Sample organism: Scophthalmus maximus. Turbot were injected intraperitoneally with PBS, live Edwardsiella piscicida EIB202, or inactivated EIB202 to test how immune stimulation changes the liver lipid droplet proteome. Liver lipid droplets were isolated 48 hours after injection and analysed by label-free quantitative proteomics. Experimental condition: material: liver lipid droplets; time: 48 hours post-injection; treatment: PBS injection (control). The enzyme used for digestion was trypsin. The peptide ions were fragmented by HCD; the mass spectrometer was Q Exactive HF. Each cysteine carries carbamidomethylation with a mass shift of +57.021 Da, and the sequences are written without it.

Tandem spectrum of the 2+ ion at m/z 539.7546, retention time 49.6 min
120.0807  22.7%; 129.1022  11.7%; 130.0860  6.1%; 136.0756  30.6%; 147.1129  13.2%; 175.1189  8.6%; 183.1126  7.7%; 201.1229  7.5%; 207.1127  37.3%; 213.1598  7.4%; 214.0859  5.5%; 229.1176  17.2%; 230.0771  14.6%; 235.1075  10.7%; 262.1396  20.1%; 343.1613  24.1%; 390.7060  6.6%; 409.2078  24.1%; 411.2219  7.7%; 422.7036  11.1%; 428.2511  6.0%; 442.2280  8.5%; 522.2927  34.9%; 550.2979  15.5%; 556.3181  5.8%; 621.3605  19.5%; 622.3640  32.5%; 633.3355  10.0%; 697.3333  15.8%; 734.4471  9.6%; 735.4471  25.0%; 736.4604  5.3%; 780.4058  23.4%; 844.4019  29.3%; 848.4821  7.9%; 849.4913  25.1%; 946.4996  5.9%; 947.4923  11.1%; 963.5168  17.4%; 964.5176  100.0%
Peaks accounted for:
175.1189 → y1 +R
550.2979 → y4 +DFL
697.3333 → y5 +M[Oxidation]
844.4019 → y6 +F
422.7036 → y6²⁺
235.1075 → b2 +AY
633.3355 → y5-CH4SO
780.4058 → y6-CH4SO
390.7060 → y6-CH4SO²⁺
207.1127 → a2
120.0807 → imm(F)
136.0756 → imm(Y)
ID: AYFM[Oxidation]DFLR
Confidence: almost certain, 99%
Monoisotopic mass: 1077.4954 Da; Backbone bonds with an ion: 4 of 7; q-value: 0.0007; Taxon: Scophthalmus maximus; Order not shown by the fragments: A1-Y2, D5-L7